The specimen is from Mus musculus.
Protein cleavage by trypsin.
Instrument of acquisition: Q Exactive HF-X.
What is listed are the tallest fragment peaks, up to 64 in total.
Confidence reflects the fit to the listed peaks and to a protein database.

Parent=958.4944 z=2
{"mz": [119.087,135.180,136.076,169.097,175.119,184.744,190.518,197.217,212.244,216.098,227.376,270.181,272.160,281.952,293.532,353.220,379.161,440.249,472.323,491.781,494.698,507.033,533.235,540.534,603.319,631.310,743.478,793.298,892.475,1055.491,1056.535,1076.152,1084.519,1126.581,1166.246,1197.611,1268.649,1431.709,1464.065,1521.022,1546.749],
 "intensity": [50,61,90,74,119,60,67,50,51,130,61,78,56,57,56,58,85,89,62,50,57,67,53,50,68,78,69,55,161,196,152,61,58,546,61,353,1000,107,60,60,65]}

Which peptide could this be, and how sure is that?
{"VGLTNYAAAYC(mmts)TGLLLAR": "firm, 99%"}

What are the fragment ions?
y1 = 175.12, y4 = 472.32, y7 = 743.48, y8 = 892.48, y10 = 1126.58, y11 = 1197.61, y12 = 1268.65, y13 = 1431.71, b3 = 270.18, b4-H2O = 353.22, b6-NH3 = 631.31, internal TN = 216.10, internal GLT = 272.16, internal TNY = 379.16, immonium Y = 136.08